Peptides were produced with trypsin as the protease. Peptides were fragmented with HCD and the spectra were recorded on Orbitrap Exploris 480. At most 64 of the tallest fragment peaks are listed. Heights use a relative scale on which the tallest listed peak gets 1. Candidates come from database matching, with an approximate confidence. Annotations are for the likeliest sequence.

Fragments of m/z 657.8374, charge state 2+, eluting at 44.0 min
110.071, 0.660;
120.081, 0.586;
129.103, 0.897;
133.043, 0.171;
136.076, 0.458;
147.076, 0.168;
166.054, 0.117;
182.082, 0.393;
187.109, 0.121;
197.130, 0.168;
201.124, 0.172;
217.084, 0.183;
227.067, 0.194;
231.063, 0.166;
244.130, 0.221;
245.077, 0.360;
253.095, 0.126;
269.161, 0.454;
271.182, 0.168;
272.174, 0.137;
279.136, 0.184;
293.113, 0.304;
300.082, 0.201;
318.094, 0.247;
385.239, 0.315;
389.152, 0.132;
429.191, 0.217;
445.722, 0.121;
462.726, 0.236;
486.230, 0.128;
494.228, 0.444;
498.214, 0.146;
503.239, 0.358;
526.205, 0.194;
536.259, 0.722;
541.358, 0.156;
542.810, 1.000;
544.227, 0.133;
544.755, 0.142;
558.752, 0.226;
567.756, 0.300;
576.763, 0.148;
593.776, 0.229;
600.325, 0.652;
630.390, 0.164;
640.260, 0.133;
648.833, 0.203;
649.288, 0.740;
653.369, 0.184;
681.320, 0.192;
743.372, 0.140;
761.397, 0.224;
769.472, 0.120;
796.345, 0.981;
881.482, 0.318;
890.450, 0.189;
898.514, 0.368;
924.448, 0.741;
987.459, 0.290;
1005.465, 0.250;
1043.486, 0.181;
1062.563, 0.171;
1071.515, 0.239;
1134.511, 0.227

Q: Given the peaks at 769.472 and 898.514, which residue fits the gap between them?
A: Peak-to-peak difference 129.042; matches glutamate (E), residue mass 129.043.

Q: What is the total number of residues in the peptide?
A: 11 residues.

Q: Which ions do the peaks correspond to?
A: {"b2": 231.06, "y2": 272.17, "b3-H2O": 300.08, "b3": 318.09, "y6²⁺": 385.24, "y4": 541.36, "y9²⁺": 542.81, "y10²⁺": 600.33, "parent-H2O²⁺": 648.83, "y5-NH3": 653.37, "y6": 769.47, "y7-NH3": 881.48, "y7": 898.51}

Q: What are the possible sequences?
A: DDSVEVEIRPR
ID confidence: secure